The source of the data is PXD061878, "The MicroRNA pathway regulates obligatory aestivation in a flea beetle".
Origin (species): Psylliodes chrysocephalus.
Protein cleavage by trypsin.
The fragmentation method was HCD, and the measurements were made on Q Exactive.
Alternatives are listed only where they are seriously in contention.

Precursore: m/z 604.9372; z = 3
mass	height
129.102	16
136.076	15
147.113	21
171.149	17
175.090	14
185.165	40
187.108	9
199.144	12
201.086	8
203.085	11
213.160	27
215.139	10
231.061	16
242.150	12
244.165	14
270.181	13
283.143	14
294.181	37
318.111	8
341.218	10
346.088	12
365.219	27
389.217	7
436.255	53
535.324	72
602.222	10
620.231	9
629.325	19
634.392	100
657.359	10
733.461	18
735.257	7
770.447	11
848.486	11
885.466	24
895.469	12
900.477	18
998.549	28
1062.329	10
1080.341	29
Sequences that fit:
1. MADSGGTDDDDVVVAAFK (prob. 0.99)
PTMs: none; Calculated mass: 1811.7884 Da; Bonds covered: 12 of 17; Neutral mass: 1811.790 Da; Residues whose order the peaks leave open: M1-A2, S4-T7
Interpreted peaks:
634.392 y6
535.324 y5
436.255 y4
294.181 y2
1080.341 b11
365.219 y3
147.113 y1
733.461 y7
171.149 internal-VV-CO
231.061 internal-DD
129.102 y1-H2O
175.090 a2
270.181 internal-VVA
199.144 internal-VV
346.088 internal-DDD
242.150 internal-VAA
848.486 y8
203.085 b2
1062.329 b11-H2O
341.218 internal-VVAA
602.222 b7-H2O
620.231 b7
318.111 b3
389.217 internal-VAAF
735.257 b8